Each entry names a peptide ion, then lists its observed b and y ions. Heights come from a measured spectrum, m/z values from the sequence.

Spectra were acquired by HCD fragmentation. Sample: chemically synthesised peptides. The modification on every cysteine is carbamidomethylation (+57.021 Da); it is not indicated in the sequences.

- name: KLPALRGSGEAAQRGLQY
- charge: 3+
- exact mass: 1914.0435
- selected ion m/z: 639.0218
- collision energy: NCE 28
|Ion m/z|height|label|
|:-:|:-:|:-:|
|182.081|3|y1|
|242.186|7|b2|
|788.913|2|y15^2|
|837.440|100|y16^2|
|867.492|1|b17^2|
|893.982|10|y17^2|

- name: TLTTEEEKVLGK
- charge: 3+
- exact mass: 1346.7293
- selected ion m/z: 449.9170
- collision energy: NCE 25
|Ion m/z|height|label|
|:-:|:-:|:-:|
|147.113|2|y1|
|204.134|4|y2|
|215.139|15|b2|
|317.218|3|y3|
|337.216|1|y6^2|
|416.287|2|y4|
|466.258|5|y8^2|
|516.782|13|y9^2|
|544.382|1|y5|
|567.306|100|y10^2|
|623.848|6|y11^2|
|673.424|2|y6|
|802.467|3|y7|
|931.509|5|y8|

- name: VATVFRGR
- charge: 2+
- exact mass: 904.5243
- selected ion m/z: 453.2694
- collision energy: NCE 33
|Ion m/z|height|label|
|:-:|:-:|:-:|
|171.113|66|b2|
|175.119|100|y1|
|232.140|20|y2|
|272.160|31|b3|
|317.693|10|y5^2|
|368.217|53|y6^2|
|388.242|6|y3|
|403.735|82|y7^2|
|535.310|29|y4|
|634.378|17|y5|
|674.398|13|b6|
|735.426|39|y6|
|806.463|30|y7|

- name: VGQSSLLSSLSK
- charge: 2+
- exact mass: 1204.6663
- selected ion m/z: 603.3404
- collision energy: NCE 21
|Ion m/z|height|label|
|:-:|:-:|:-:|
|147.113|9|y1|
|157.097|12|b2|
|234.145|22|y2|
|285.156|61|b3|
|347.229|7|y3|
|372.188|26|b4|
|434.261|26|y4|
|459.220|15|b5|
|521.293|63|y5|
|525.295|97|y10^2|
|553.806|28|y11^2|
|572.304|19|b6|
|634.377|67|y6|
|685.388|23|b7|
|747.461|44|y7|
|772.420|8|b8|
|834.493|50|y8|
|859.452|2|b9|
|921.525|100|y9|
|972.536|5|b10|
|1049.584|10|y10|
|1059.568|4|b11|
|1106.605|33|y11|

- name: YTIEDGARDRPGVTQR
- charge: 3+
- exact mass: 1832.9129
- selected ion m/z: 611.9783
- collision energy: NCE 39
|Ion m/z|height|label|
|:-:|:-:|:-:|
|175.119|81|y1|
|265.118|49|b2|
|303.178|7|y2|
|329.188|6|y6^2|
|404.225|16|y3|
|407.238|58|y7^2|
|464.752|12|y8^2|
|503.294|4|y4|
|560.315|10|y5|
|589.283|16|b10^2|
|606.831|23|y11^2|
|657.368|100|y6|
|664.345|6|y12^2|
|666.321|3|b12^2|
|728.866|10|y13^2|
|766.379|4|b14^2|
|785.408|12|y14^2|
|813.469|10|y7|
|830.408|3|b15^2|
|835.932|7|y15^2|
|906.432|9|b8|
|1021.458|12|b9|

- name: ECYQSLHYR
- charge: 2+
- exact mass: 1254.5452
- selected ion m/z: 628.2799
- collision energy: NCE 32
|Ion m/z|height|label|
|:-:|:-:|:-:|
|175.119|20|y1|
|290.081|39|b2|
|338.182|46|y2|
|402.212|4|y6^2|
|453.144|4|b3|
|475.241|55|y3|
|483.743|12|y7^2|
|563.759|13|y8^2|
|588.325|31|y4|
|668.234|1|b5|
|675.357|100|y5|
|803.416|66|y6|
|918.377|2|b7|
|966.479|85|y7|
|1126.510|4|y8|

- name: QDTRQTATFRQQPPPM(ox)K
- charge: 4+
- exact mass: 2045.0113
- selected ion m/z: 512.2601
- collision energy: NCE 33
|Ion m/z|height|label|
|:-:|:-:|:-:|
|147.113|26|y1|
|244.093|5|b2|
|293.157|21|y5^2|
|294.148|7|y2|
|365.678|3|b6^2|
|391.201|30|y3|
|473.247|7|y12^3|
|487.911|13|b12^3|
|488.254|61|y4|
|501.242|25|b4|
|572.800|28|y9^2|
|585.307|49|y5|
|601.649|44|y15^3|
|623.324|100|y10^2|
|639.992|33|y16^3|
|658.843|67|y11^2|
|667.334|26|b11^2|
|709.366|20|y12^2|
|731.363|18|b12^2|
|773.396|7|y13^2|

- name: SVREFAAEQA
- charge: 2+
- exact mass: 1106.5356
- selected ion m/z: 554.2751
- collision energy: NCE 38
|Ion m/z|height|label|
|:-:|:-:|:-:|
|187.108|4|b2|
|218.114|19|y2|
|310.164|1|b5^2|
|343.209|12|b3|
|345.682|3|b6^2|
|381.201|2|b7^2|
|445.722|2|b8^2|
|472.251|10|b4|
|619.320|21|b5|
|690.357|75|b6|
|761.394|100|b7|
|890.437|71|b8|
|921.442|3|y8|
|1018.495|2|b9|

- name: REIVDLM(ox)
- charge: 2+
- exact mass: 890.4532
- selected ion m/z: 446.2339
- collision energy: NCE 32
|Ion m/z|height|label|
|:-:|:-:|:-:|
|166.053|53|y1|
|279.137|7|y2|
|286.151|3|b2|
|363.711|2|b6^2|
|399.235|8|b3|
|498.303|10|b4|
|613.330|100|b5|
|726.414|18|b6|

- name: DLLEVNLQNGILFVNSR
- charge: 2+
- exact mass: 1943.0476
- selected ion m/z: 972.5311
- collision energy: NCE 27
|Ion m/z|height|label|
|:-:|:-:|:-:|
|175.119|5|y1|
|229.118|35|b2|
|262.151|13|y2|
|342.202|46|b3|
|376.194|67|y3|
|471.245|70|b4|
|475.262|45|y4|
|570.313|24|b5|
|622.331|72|y5|
|684.356|19|b6|
|735.415|66|y6|
|737.412|3|y13^2|
|797.440|34|b7|
|848.499|10|y7|
|858.476|3|y15^2|
|905.520|40|y8|
|925.499|9|b8|
|1019.563|67|y9|
|1039.542|5|b9|
|1096.563|11|b10|
|1147.622|91|y10|
|1209.647|10|b11|
|1260.706|38|y11|
|1322.731|5|b12|
|1374.749|100|y12|
|1469.800|2|b13|
|1473.817|37|y13|
|1602.860|16|y14|

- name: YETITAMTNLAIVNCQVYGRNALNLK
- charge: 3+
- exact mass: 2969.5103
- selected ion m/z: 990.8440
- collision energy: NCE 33
|Ion m/z|height|label|
|:-:|:-:|:-:|
|147.113|12|y1|
|260.197|14|y2|
|293.113|100|b2|
|374.240|19|y3|
|394.161|59|b3|
|487.324|8|y4|
|558.361|3|y5|
|672.404|5|y6|
|775.399|6|y13^2|
|824.933|10|y14^2|
|881.475|8|y15^2|
|885.526|21|y8|
|916.994|9|y16^2|
|973.536|7|y17^2|
|1030.557|5|y18^2|
|1048.590|20|y9|
|1081.081|6|y19^2|
|1146.601|5|y20^2|
|1182.120|4|y21^2|
|1232.644|6|y22^2|
|1275.717|8|y11|
|1435.747|11|y12|
|1549.790|25|y13|
|1648.859|24|y14|
|1761.943|9|y15|
|1832.980|7|y16|

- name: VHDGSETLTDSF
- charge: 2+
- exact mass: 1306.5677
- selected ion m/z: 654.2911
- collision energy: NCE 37
|Ion m/z|height|label|
|:-:|:-:|:-:|
|166.086|100|y1|
|237.135|67|b2|
|253.118|68|y2|
|352.162|31|b3|
|363.656|4|b7^2|
|368.145|2|y3|
|409.183|10|b4|
|469.193|2|y4|
|470.722|2|b9^2|
|496.215|16|b5|
|625.258|39|b6|
|726.305|65|b7|
|839.389|23|b8|
|940.437|5|b9|
|956.421|4|y9|
|1055.464|11|b10|
|1142.496|2|b11|

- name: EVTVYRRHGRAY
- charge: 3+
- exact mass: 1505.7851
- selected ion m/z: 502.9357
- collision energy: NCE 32
|Ion m/z|height|label|
|:-:|:-:|:-:|
|229.118|29|b2|
|380.204|14|y6^2|
|452.754|29|b7^2|
|466.241|14|y4|
|549.794|43|b9^2|
|589.320|14|y9^2|
|603.300|29|y5|
|639.844|100|y10^2|

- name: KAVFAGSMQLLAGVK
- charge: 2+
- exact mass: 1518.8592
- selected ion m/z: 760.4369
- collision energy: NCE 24
|Ion m/z|height|label|
|:-:|:-:|:-:|
|147.113|18|y1|
|200.139|15|b2|
|299.208|46|b3|
|303.203|25|y3|
|374.240|22|y4|
|446.276|35|b4|
|487.324|6|y5|
|517.313|55|b5|
|573.821|4|b11^2|
|574.335|14|b6|
|600.408|4|y6|
|611.337|3|y12^2|
|637.850|13|b13^2|
|660.871|4|y13^2|
|661.367|13|b7|
|687.384|5|b14^2|
|792.407|5|b8|
|859.507|12|y8|
|920.466|4|b9|
|946.539|19|y9|
|1003.560|100|y10|
|1074.598|76|y11|
|1146.634|16|b11|
|1217.671|15|b12|
|1221.666|84|y12|
|1274.693|4|b13|
|1320.734|36|y13|
|1373.761|15|b14|
|1391.771|26|y14|